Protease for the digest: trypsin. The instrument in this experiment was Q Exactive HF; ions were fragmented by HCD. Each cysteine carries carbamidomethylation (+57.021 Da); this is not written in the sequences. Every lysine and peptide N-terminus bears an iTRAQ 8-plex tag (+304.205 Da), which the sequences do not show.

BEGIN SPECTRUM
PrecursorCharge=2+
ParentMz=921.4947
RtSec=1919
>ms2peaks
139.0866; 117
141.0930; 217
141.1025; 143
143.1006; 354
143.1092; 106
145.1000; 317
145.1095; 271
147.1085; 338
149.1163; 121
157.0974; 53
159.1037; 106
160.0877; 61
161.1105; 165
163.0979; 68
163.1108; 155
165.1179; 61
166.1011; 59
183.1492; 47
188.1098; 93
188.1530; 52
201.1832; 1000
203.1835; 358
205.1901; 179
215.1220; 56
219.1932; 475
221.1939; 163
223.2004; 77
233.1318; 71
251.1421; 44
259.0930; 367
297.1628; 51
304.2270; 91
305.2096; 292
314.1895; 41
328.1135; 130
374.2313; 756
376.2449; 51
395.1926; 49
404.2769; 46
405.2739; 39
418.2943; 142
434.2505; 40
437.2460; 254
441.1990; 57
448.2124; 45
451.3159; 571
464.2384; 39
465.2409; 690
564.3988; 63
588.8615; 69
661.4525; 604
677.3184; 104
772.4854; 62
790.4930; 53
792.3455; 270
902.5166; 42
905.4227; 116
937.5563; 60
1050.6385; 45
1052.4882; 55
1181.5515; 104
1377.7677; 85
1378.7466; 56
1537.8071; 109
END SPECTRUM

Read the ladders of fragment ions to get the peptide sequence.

Converting the precursor at m/z 921.4947 (2+) to neutral mass gives 1840.975 Da.

y series from the C-terminal end, starting value H2O + H+ (19.018):
y1 451.3159: +432.2981 = K(+304.21)
y2 564.3988: +113.0829 = L/I
y3 661.4525: +97.0537 = P
y4 790.4930: +129.0405 = E
y5 937.5563: +147.0633 = F
y6 1050.6385: +113.0822 = L/I
MH+ exceeds the last y ion by 791.34, corresponding to a gap that this step does not resolve

b series from the N-terminal end, starting value H+ (1.007):
b1 465.2409: +464.2336 = C(+57.02) with the terminal +304.21
b3 677.3184: +212.0775 = maybe D + P; order not shown
b4 792.3455: +115.0271 = D
b5 905.4227: +113.0772 = L/I
b6 1052.4882: +147.0655 = F

That gives C(212.0775 Da)DLFEPLK; these steps do not settle the rest. L is written for L/I.

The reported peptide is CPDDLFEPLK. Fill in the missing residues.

Gap 212.0775 -> PD (212.080)
The peptide's calculated mass is 1840.985 Da.

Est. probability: 99%
Fragment matches: y1 451.3159, y2 564.3988, y3 661.4525, y4 790.4930, y5 937.5563, y6 1050.6385, b1 465.2409, b3 677.3184, b4 792.3455, b5 905.4227, b6 1052.4882, b7 1181.5515, y4-18 772.4854, a1 437.2460, PDD internal 328.1135, PDDL internal 441.1990, tag ion 305.2096